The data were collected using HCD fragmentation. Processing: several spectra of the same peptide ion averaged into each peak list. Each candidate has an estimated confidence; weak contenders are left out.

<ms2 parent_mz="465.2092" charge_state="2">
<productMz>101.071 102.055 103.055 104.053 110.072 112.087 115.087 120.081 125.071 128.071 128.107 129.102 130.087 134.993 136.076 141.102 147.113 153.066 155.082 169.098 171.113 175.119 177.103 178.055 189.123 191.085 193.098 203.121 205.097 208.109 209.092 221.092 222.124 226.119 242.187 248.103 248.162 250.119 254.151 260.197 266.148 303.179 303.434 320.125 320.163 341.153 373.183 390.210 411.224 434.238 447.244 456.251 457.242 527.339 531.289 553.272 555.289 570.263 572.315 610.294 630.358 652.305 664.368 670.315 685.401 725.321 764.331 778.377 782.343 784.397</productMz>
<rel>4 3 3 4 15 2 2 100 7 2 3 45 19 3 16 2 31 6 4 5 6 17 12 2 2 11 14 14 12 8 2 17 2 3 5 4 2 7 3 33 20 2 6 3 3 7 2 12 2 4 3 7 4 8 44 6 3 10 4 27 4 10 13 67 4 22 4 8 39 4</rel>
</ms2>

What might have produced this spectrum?
FGDGYSQR [very high]

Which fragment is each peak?
120.081 is imm(F), 782.343 is y7, 610.294 is y5, 725.321 is y6, 175.119 is y1, 136.076 is imm(Y), 205.097 is b2, 390.210 is y3, 177.103 is a2, 553.272 is y4, 101.071 is imm(Q), 764.331 is y7-H2O, 320.125 is b3, 373.183 is y3-NH3, 112.087 is imm(R-NH3), 303.179 is y2

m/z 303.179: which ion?
mz=303.179; ion=y2; description=the last 2 residues (QR), charge 1+